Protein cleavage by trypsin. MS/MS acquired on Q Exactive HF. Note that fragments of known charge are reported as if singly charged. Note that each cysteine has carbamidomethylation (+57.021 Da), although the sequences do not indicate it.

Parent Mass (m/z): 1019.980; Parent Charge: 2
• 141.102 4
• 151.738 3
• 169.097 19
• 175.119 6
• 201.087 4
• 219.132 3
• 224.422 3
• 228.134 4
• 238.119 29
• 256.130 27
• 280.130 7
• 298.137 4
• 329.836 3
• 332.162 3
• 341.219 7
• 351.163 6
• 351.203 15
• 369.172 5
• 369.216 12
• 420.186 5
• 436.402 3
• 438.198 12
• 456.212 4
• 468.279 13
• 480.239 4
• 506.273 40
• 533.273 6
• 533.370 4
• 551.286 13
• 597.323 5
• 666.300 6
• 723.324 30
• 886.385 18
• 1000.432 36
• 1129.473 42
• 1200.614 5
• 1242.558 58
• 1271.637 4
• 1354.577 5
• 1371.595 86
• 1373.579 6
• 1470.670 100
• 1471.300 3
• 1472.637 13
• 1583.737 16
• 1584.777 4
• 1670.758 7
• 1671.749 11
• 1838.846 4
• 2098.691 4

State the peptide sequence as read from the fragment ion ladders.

The 2+ precursor at m/z 1019.980 corresponds to a neutral mass of 2037.945 Da.

y series (read from the C-terminus; start 19.018, water plus a proton):
y1 175.119: +156.101 = R
y(n) 506.273: +331.154 = an unresolved gap
y(n) 666.300: +160.027 = C(+57.02)
y(n) 723.324: +57.024 = G
y(n) 886.385: +163.061 = Y
y(n) 1000.432: +114.047 = N
y(n) 1129.473: +129.041 = E
y(n) 1242.558: +113.085 = L/I
y(n) 1371.595: +129.037 = E
y(n) 1470.670: +99.075 = V
y(n) 1583.737: +113.067 = L/I
y(n) 1670.758: +87.021 = S
Delta mass, final y ion to intact peptide (MH+): 368.19 = an unresolved gap

In the b series, reading runs from the N-terminus and begins at a proton (1.007):
b2 201.087: +200.080 = a gap, perhaps A + E
b3 298.137: +97.050 = P
b4 369.172: +71.035 = A
b5 456.212: +87.040 = S

What the steps support is [gap 200.080]PASLVELENYGC[gap 331.154]R; they leave the rest open. Each L may be isoleucine.

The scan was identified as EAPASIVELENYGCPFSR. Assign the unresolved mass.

The gap of 200.080 is EA, calculated 200.080.
The gap of 331.154 is PFS, calculated 331.153.
Peptide mass: 2037.947 Da (calculated).

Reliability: 0.99
Peak identities: 141.10 int AP-CO | 169.10 int AP | 175.12 y1 | 201.09 b2 | 238.12 int PAS-H2O | 256.13 int PAS | 280.13 b3-H2O | 298.14 b3 | 332.16 int PFS | 351.16 b4-H2O | 369.17 b4 | 369.22 int PASI | 438.20 b5-H2O | 456.21 b5 | 468.28 int PASIV | 506.27 y4 | 551.29 b6-H2O | 597.32 int PASIVE | 666.30 y5 | 723.32 y6 | 886.39 y7 | 1000.43 y8 | 1129.47 y9 | 1242.56 y10 | 1354.58 y11-NH3 | 1371.60 y11 | 1470.67 y12 | 1583.74 y13 | 1670.76 y14 | 1671.75 y14 13C